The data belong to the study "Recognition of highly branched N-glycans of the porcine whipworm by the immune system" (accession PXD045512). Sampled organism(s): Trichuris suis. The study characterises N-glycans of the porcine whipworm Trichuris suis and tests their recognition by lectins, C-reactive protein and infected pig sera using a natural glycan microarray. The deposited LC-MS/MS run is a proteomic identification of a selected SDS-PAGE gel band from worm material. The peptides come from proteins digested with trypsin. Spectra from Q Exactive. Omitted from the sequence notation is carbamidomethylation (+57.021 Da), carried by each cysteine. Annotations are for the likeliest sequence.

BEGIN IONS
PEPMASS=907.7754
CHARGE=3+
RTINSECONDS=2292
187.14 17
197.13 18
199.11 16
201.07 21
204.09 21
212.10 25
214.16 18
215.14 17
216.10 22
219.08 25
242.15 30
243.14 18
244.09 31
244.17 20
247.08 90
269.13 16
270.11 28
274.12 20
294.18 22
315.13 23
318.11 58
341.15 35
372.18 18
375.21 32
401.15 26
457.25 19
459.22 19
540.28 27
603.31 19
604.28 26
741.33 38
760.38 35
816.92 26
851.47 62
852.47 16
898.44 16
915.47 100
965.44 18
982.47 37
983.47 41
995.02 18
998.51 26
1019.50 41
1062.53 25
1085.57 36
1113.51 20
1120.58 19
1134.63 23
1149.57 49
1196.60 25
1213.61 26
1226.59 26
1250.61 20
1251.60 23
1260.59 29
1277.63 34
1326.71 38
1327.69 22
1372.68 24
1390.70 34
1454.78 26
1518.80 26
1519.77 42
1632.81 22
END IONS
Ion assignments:
y7 915.47
b2 247.08
b3 318.11
y9 1149.57
y11-CH4SO 1326.71
y9-CH4SO 1085.57
y10 1277.63
y11 1390.70
y10-NH3 1260.59
y12 1518.80
y4 604.28
b4-H2O 401.15
a2 219.08
y8 1062.53
ANE internal 315.13
y2 294.18
y3 457.25
ELE internal 372.18
y16^2 995.02
y7-NH3 898.44
First choice: MDATANELEEVKIQSFPTIM[Oxidation]YFK [near certain]
Mods: oxidation on M20; Chemical formula: C122H189N27O39S2; Intensity explained: 39%; From protein: Protein disulfide-isomerase (M513_06612, A0A085N2H7); Protein positions: 421-443; Protein's organism: Trichuris suis; Order not fixed by the main ion series: M1-D2, T4-E7, L8-V11, P17-I19, F22-K23